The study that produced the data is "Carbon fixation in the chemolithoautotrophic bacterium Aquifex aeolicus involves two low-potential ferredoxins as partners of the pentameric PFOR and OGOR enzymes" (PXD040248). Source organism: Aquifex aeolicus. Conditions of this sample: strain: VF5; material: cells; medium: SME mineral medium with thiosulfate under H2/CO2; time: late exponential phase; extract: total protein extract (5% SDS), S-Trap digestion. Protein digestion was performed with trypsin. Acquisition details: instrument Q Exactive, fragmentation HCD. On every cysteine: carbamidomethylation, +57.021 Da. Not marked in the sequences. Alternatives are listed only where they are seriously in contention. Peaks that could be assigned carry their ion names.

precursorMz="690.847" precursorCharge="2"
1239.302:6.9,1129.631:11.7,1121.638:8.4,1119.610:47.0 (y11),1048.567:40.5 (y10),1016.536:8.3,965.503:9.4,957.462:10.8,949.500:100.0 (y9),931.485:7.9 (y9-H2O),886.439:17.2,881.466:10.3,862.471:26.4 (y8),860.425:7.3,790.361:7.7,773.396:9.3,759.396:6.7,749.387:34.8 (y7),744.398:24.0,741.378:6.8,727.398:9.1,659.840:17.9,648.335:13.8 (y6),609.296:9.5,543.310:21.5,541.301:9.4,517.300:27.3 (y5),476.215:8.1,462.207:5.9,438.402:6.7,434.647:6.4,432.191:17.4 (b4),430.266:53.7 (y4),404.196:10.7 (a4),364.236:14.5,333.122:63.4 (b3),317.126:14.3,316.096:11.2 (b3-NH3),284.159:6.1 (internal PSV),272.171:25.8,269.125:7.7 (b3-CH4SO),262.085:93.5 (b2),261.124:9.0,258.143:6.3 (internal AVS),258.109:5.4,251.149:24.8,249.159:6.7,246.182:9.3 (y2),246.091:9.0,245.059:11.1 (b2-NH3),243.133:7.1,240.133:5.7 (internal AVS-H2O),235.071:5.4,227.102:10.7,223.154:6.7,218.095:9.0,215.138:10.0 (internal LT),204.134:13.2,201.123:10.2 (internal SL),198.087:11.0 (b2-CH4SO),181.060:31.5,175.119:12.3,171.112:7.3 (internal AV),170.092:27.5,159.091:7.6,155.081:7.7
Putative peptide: NM(ox)AVSLTMSPSVK [99%]
PTMs: oxidation on M2; Elemental formula: C57H101N15O20S2; Taxon: Aquifex aeolicus; Neutral mass: 1379.679 Da; Residues the ladder does not order: N1-M2, P10-S11, V12-K13